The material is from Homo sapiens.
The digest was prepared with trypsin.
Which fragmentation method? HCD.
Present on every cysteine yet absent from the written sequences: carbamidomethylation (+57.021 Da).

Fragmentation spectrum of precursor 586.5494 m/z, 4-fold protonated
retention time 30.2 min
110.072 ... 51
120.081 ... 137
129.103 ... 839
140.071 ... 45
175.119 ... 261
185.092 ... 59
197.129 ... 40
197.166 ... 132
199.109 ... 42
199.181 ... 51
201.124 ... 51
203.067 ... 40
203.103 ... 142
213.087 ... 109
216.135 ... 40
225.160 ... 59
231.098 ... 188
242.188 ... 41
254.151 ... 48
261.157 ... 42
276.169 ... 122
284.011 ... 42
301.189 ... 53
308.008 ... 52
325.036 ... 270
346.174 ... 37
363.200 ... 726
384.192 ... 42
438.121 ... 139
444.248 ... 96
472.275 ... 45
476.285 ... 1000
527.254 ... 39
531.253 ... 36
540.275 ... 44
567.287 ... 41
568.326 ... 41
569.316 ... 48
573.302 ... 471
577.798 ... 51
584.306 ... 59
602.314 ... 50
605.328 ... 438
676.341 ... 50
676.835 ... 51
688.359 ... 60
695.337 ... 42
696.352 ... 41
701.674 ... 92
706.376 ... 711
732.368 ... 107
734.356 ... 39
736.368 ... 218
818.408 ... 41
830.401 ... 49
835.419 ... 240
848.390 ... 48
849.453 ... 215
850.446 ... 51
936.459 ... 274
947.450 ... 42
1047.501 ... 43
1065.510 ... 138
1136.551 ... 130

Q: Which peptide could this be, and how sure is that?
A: KLSDGTFKDSKAETETEISTR, 0.99

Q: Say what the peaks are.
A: {"y4": 476.29, "y3": 363.20, "y6": 706.38, "y5": 605.33, "y8": 936.46, "y1": 175.12, "y7": 835.42, "int(ET)": 231.10, "int(ET-CO)": 203.10, "y9": 1065.51, "Imm-F": 120.08, "y10": 1136.55, "y2": 276.17, "int(ET-H2O)": 213.09, "b4": 444.25, "y6-H2O": 688.36, "b2-NH3": 225.16, "b6-H2O": 584.31, "int(LS)": 201.12, "b6": 602.31, "y12++": 676.34, "b10++": 540.28, "y9-H2O": 1047.50, "b2": 242.19, "int(SK)": 216.14, "int(SD)": 203.07, "y3-NH3": 346.17}